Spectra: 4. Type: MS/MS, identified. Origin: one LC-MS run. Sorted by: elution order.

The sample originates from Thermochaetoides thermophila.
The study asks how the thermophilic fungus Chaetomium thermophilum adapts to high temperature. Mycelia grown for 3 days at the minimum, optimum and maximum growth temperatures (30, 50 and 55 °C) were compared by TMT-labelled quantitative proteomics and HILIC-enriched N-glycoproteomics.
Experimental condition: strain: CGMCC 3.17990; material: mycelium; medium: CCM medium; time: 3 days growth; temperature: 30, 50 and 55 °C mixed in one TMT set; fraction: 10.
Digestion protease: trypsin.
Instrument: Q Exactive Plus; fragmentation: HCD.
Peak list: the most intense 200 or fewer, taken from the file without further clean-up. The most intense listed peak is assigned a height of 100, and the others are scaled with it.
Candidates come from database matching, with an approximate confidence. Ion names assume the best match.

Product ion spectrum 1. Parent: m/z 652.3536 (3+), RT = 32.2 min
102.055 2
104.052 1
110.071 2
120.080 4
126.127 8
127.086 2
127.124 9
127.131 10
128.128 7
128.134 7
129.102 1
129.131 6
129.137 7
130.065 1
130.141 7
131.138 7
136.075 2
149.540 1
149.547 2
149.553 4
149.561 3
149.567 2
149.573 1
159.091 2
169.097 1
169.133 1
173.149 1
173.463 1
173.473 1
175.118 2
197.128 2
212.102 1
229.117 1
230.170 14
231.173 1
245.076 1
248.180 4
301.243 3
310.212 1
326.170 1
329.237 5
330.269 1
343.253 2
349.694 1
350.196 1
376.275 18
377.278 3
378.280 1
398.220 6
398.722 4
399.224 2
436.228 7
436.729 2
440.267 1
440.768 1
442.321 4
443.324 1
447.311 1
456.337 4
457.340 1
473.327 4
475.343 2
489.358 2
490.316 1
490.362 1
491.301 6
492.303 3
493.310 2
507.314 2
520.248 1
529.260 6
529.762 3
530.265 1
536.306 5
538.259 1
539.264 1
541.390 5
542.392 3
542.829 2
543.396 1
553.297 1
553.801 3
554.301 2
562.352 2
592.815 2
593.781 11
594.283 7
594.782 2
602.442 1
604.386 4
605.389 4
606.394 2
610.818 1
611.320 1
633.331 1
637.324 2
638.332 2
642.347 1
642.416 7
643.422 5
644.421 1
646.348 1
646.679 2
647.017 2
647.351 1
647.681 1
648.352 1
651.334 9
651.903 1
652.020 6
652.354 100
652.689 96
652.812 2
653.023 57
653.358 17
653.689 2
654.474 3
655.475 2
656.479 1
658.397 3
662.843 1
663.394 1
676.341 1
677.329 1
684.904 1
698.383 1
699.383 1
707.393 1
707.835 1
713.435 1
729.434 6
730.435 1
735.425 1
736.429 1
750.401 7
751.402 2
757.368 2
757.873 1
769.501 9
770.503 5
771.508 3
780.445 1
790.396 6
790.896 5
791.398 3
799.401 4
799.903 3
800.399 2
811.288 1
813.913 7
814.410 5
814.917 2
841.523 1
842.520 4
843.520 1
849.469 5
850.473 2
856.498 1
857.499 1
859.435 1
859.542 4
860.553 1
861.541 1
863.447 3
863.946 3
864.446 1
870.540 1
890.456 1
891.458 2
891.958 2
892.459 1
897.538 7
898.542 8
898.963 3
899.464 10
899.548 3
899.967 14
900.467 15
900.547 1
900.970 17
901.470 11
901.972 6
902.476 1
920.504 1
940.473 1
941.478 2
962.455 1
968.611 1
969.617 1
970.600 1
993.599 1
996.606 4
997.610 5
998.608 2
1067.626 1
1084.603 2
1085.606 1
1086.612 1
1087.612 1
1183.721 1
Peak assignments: 102.055 [immonium E], 104.052 [immonium M], 126.127 [reporter ion], 127.124 [reporter ion], 127.131 [reporter ion], 128.128 [reporter ion], 128.134 [reporter ion], 129.131 [reporter ion], 129.137 [reporter ion], 130.141 [reporter ion], 131.138 [reporter ion], 230.170 [intact tag], 231.173 [intact tag isotope], 301.243 [a1], 329.237 [b1], 376.275 [y1], 377.278 [y1 isotope], 378.280 [y1 2nd isotope], 442.321 [b2], 443.324 [b2 isotope], 491.301 [y2], 492.303 [y2 isotope], 493.310 [y2 2nd isotope], 529.260 [y7++], 529.762 [y7++ isotope], 530.265 [y7++ 2nd isotope], 541.390 [b3], 542.392 [b3 isotope], 543.396 [b3 2nd isotope], 593.781 [y8++], 594.283 [y8++ isotope], 594.782 [y8++ 2nd isotope], 604.386 [y3], 646.348 [precursor-H2O+++], 646.679 [precursor-NH3+++], 647.017 [precursor-NH3+++ isotope], 647.351 [precursor-NH3+++ 2nd isotope], 647.681 [precursor-NH3+++ 3rd isotope], 652.354 [precursor+++], 652.689 [precursor+++ isotope], 653.023 [precursor+++ 2nd isotope], 653.358 [precursor+++ 3rd isotope], 654.474 [b4], 655.475 [b4 isotope], 656.479 [b4 2nd isotope], 707.835 [y10++], 735.425 [y4], 736.429 [y4 isotope], 757.368 [y11++], 757.873 [y11++ isotope], 769.501 [b5], 770.503 [b5 isotope], 771.508 [b5 2nd isotope], 813.913 [y12++], 814.410 [y12++ isotope], 814.917 [y12++ 2nd isotope], 849.469 [y5], 850.473 [y5 isotope], 898.542 [b6], 899.548 [b6 isotope], 900.547 [b6 2nd isotope]
Candidate: [TMT6plex]-VLVIDEADNMLDK[TMT6plex] + a sodium ion in place of a proton (+21.982 Da) (site open)
How sure: 90%

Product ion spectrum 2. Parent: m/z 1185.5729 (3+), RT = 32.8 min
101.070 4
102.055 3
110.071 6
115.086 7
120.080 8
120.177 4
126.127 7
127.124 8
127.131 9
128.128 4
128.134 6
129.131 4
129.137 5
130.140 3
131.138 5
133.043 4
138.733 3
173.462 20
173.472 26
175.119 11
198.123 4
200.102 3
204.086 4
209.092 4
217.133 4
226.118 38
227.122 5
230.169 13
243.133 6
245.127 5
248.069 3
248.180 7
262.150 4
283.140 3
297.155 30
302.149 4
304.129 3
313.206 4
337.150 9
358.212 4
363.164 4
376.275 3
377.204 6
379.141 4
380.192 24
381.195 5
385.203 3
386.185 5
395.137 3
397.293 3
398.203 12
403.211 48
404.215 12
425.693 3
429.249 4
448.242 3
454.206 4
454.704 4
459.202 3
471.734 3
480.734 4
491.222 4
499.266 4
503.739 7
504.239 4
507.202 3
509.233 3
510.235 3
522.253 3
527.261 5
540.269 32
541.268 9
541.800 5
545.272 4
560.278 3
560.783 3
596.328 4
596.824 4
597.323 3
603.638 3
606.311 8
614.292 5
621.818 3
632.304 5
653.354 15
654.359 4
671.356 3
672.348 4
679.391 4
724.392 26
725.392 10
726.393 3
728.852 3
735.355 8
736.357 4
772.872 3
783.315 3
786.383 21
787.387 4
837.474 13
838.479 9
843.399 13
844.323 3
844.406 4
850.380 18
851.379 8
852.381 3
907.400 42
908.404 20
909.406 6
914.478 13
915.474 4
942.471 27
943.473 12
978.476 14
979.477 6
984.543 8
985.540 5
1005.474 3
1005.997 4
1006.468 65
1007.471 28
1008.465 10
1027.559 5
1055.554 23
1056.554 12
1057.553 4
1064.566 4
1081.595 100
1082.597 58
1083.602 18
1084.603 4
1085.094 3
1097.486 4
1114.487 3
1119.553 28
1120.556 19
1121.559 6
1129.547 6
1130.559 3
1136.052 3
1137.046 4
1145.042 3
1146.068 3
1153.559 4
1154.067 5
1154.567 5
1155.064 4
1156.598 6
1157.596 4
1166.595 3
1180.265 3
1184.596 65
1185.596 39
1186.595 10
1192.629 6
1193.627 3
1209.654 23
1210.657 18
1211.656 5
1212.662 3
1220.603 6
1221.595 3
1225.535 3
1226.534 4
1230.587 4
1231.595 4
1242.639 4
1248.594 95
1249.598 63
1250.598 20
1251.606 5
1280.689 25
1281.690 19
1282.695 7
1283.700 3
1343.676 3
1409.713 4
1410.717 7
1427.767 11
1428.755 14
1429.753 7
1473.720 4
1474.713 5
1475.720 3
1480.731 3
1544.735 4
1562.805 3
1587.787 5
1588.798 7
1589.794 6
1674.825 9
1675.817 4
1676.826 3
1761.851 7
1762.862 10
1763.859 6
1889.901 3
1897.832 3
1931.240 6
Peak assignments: 101.070 [immonium Q], 102.055 [immonium E], 110.071 [immonium H], 120.080 [immonium F], 126.127 [reporter ion], 127.124 [reporter ion], 127.131 [reporter ion], 128.128 [reporter ion], 128.134 [reporter ion], 129.131 [reporter ion], 129.137 [reporter ion], 130.140 [reporter ion], 131.138 [reporter ion], 133.043 [immonium C(cam)], 175.119 [y1], 198.123 [int. PQ-CO], 200.102 [int. QA], 217.133 [int. PF-CO], 226.118 [int. PQ], 227.122 [int. PQ isotope], 230.169 [intact tag], 243.133 [int. LE], 245.127 [int. PF], 248.069 [int. SC[Carbamidomethyl]], 297.155 [int. PQA], 358.212 [int. PFL], 377.204 [b1], 379.141 [int. C[Carbamidomethyl]FA], 385.203 [y3-H2O], 386.185 [y3-NH3], 395.137 [int. SC[Carbamidomethyl]F], 398.203 [int. PQAT], 403.211 [y3], 404.215 [y3 isotope], 429.249 [int. PFLA], 448.242 [b2], 507.202 [int. C[Carbamidomethyl]FAQ], 540.269 [y4], 541.268 [y4 isotope], 545.272 [int. PQATF], 606.311 [b4], 632.304 [int. PQATFS], 653.354 [y5], 654.359 [y5 isotope], 671.356 [b5-CH4SO], 679.391 [int. PFLALH], 724.392 [y6], 725.392 [y6 isotope], 726.393 [y6 2nd isotope], 735.355 [b5], 736.357 [b5 isotope], 786.383 [b6-CH4SO], 787.387 [b6-CH4SO isotope], 837.474 [y7], 838.479 [y7 isotope], 843.399 [b7-CH4SO], 844.406 [b7-CH4SO isotope], 850.380 [b6], 851.379 [b6 isotope], 852.381 [b6 2nd isotope], 907.400 [b7], 908.404 [b7 isotope], 909.406 [b7 2nd isotope], 942.471 [b8-CH4SO], 943.473 [b8-CH4SO isotope], 978.476 [a8], 979.477 [a8 isotope], 984.543 [y8], 985.540 [y8 isotope], 1006.468 [b8], 1007.471 [b8 isotope], 1055.554 [b9-CH4SO], 1056.554 [b9-CH4SO isotope], 1057.553 [b9-CH4SO 2nd isotope], 1064.566 [y9-NH3], 1081.595 [y9], 1082.597 [y9 isotope], 1083.602 [y9 2nd isotope], 1084.603 [y9 3rd isotope], 1119.553 [b9], 1120.556 [b9 isotope], 1121.559 [b9 2nd isotope], 1145.042 [y20-NH3++], 1153.559 [y20++], 1154.067 [y20++ isotope], 1154.567 [y20++ 2nd isotope], 1155.064 [y20++ 3rd isotope], 1184.596 [b10-CH4SO], 1185.596 [b10-CH4SO isotope], 1186.595 [b10-CH4SO 2nd isotope], 1192.629 [y10-NH3], 1193.627 [y10-NH3 isotope], 1209.654 [y10], 1210.657 [y10 isotope], 1211.656 [y10 2nd isotope], 1212.662 [y10 3rd isotope], 1220.603 [a10], 1230.587 [b10-H2O], 1231.595 [b10-H2O isotope], 1248.594 [b10], 1249.598 [b10 isotope], 1250.598 [b10 2nd isotope], 1251.606 [b10 3rd isotope], 1280.689 [y11], 1281.690 [y11 isotope], 1282.695 [y11 2nd isotope], 1283.700 [y11 3rd isotope], 1409.713 [b12-CH4SO], 1410.717 [b12-CH4SO isotope], 1427.767 [y12], 1474.713 [y26++], 1544.735 [b13], 1587.787 [y13], 1588.798 [y13 isotope], 1589.794 [y13 2nd isotope], 1674.825 [y14], 1675.817 [y14 isotope], 1676.826 [y14 2nd isotope], 1761.851 [y15], 1762.862 [y15 isotope], 1763.859 [y15 2nd isotope]
Candidate: [TMT6plex]-M[Oxidation]AGTEDGVLEPQATFSSC[Carbamidomethyl]FAQPFLALHPMR picked at isotope +1
How sure: 99%

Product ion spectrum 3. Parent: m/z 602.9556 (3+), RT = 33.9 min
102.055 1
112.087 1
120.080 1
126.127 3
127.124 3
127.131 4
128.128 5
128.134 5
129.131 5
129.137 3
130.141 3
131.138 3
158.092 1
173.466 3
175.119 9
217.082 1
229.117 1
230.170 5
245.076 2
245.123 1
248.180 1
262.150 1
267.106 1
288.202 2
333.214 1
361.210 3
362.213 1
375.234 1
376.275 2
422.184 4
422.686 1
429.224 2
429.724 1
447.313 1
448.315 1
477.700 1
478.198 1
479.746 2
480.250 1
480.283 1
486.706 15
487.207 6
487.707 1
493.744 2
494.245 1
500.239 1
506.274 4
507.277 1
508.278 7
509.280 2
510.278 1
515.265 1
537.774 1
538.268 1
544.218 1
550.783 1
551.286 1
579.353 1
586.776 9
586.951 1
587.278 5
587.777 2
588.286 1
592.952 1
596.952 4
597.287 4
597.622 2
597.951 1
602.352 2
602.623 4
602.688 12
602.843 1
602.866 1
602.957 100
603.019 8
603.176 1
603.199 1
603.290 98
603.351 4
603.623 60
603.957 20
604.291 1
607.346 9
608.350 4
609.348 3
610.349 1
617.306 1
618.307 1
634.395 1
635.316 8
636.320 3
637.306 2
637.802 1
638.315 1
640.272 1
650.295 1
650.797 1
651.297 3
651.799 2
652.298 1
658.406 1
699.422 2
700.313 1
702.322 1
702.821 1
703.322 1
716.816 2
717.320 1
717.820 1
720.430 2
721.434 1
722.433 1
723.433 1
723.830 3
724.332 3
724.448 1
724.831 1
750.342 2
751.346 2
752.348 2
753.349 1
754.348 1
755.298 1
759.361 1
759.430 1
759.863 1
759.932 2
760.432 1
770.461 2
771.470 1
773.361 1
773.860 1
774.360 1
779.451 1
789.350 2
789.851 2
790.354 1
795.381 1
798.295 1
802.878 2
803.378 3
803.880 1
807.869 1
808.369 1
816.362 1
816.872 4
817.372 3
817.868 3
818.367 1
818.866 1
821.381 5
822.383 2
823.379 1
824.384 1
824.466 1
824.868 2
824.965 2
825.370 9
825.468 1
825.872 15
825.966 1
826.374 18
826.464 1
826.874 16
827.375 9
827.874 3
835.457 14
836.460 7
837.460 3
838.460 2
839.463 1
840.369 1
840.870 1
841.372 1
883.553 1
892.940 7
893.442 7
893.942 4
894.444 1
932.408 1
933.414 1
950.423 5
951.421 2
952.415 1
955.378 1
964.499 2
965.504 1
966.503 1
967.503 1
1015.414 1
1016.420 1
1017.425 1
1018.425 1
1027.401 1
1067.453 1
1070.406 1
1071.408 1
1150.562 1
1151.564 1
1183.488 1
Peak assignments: 102.055 [immonium E], 112.087 [immonium R-NH3], 120.080 [immonium F], 126.127 [reporter ion], 127.124 [reporter ion], 127.131 [reporter ion], 128.128 [reporter ion], 128.134 [reporter ion], 129.131 [reporter ion], 129.137 [reporter ion], 130.141 [reporter ion], 131.138 [reporter ion], 158.092 [y1-NH3], 175.119 [y1], 217.082 [int. DE-CO], 229.117 [int. LD], 230.170 [intact tag], 245.076 [int. DE], 245.123 [y2-NH3], 262.150 [y2], 333.214 [a1], 361.210 [b1], 362.213 [b1 isotope], 375.234 [y3], 477.700 [y8-H2O++], 478.198 [y8-H2O++ isotope], 480.283 [a2], 486.706 [y8++], 487.207 [y8++ isotope], 487.707 [y8++ 2nd isotope], 506.274 [y4], 507.277 [y4 isotope], 508.278 [b2], 509.280 [b2 isotope], 544.218 [y9++], 579.353 [a3], 596.952 [precursor-H2O+++], 597.287 [precursor-H2O+++ isotope], 597.622 [precursor-H2O+++ 2nd isotope], 597.951 [precursor-H2O+++ 3rd isotope], 602.957 [precursor+++], 607.346 [b3], 608.350 [b3 isotope], 609.348 [b3 2nd isotope], 610.349 [b3 3rd isotope], 617.306 [y5-H2O], 618.307 [y5-H2O isotope], 635.316 [y5], 636.320 [y5 isotope], 650.295 [y11++], 650.797 [y11++ isotope], 720.430 [b4], 721.434 [b4 isotope], 722.433 [b4 2nd isotope], 723.433 [b4 3rd isotope], 723.830 [y12++], 724.332 [y12++ isotope], 724.831 [y12++ 2nd isotope], 750.342 [y6], 751.346 [y6 isotope], 752.348 [y6 2nd isotope], 753.349 [y6 3rd isotope], 821.381 [y7], 822.383 [y7 isotope], 823.379 [y7 2nd isotope], 824.384 [y7 3rd isotope], 835.457 [b5], 836.460 [b5 isotope], 837.460 [b5 2nd isotope], 838.460 [b5 3rd isotope], 955.378 [y8-NH3], 1070.406 [y9-NH3], 1071.408 [y9-NH3 isotope], 1183.488 [y10-NH3]
Candidate: [TMT6plex]-MFVLDEADEMLSR + a sodium ion in place of a proton (+21.982 Da) (site open)
How sure: 90%

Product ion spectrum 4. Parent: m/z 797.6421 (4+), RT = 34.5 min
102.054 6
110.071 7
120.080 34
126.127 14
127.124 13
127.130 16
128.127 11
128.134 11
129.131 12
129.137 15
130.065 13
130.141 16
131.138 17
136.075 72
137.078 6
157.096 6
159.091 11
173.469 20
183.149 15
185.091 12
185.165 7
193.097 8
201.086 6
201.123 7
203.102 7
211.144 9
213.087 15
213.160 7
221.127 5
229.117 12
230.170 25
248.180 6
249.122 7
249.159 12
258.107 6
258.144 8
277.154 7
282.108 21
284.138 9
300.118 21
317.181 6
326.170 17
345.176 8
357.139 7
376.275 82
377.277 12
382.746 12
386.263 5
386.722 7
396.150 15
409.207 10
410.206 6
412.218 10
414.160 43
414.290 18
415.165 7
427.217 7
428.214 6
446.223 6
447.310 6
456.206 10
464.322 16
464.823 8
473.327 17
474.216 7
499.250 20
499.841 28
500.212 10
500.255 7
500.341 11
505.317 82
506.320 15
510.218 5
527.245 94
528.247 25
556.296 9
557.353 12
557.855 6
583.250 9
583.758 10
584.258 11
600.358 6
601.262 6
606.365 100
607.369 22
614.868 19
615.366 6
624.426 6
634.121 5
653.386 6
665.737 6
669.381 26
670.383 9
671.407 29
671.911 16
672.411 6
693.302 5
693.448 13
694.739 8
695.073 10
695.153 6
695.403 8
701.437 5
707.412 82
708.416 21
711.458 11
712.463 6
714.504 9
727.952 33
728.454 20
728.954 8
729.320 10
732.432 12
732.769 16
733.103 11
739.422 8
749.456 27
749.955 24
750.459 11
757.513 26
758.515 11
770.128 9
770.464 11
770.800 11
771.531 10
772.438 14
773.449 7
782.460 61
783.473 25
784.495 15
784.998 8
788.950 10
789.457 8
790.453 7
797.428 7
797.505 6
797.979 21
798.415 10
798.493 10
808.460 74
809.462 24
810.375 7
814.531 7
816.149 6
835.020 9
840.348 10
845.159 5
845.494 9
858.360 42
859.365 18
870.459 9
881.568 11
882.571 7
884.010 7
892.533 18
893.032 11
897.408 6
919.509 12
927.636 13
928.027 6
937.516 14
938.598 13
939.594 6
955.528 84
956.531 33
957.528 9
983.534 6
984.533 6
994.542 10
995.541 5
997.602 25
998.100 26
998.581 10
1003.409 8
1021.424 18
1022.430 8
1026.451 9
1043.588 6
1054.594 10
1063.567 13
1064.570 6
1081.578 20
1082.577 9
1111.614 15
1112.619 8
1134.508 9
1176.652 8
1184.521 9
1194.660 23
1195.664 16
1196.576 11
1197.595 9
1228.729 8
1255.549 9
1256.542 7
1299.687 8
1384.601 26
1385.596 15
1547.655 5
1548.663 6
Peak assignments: 102.054 [immonium E], 120.080 [immonium F], 126.127 [reporter ion], 127.124 [reporter ion], 127.130 [reporter ion], 128.127 [reporter ion], 128.134 [reporter ion], 129.131 [reporter ion], 129.137 [reporter ion], 130.141 [reporter ion], 131.138 [reporter ion], 136.075 [immonium Y], 137.078 [immonium Y isotope], 157.096 [int. GV], 159.091 [immonium W], 183.149 [int. IP-CO], 185.091 [a2], 185.165 [int. IV-CO], 201.086 [int. AE], 201.123 [int. VE-CO], 203.102 [int. TT], 211.144 [int. IP], 213.087 [b2], 213.160 [int. IV], 221.127 [int. FT-CO], 229.117 [int. VE], 230.170 [intact tag], 249.122 [int. FT], 249.159 [int. YI-CO], 258.107 [int. GAE], 258.144 [int. TGV], 277.154 [int. YI], 282.108 [b3-H2O], 284.138 [int. PW], 300.118 [b3], 345.176 [int. STGV], 376.275 [y1], 377.277 [y1 isotope], 396.150 [b4-H2O], 412.218 [int. PSNI], 414.160 [b4], 415.165 [b4 isotope], 499.250 [a5], 500.212 [int. PWSE], 500.255 [a5 isotope], 505.317 [y2], 506.320 [y2 isotope], 510.218 [b5-NH3], 527.245 [b5], 528.247 [b5 isotope], 601.262 [int. PWSET], 606.365 [y3], 607.369 [y3 isotope], 707.412 [y4], 708.416 [y4 isotope], 808.460 [y5], 809.462 [y5 isotope], 810.375 [b7], 897.408 [b8], 937.516 [y6-H2O], 955.528 [y6], 956.531 [y6 isotope], 957.528 [y6 2nd isotope], 1026.451 [b9], 1054.594 [y7], 1111.614 [y8], 1112.619 [y8 isotope], 1184.521 [b11], 1194.660 [y9-H2O], 1195.664 [y9-H2O isotope], 1255.549 [b12], 1256.542 [b12 isotope], 1299.687 [y10], 1384.601 [b13], 1385.596 [b13 isotope], 1547.655 [b14], 1548.663 [b14 isotope]
Candidate: DPSNIPWSETGAEYIVESTGVFTTTEK[TMT6plex]
How sure: 99%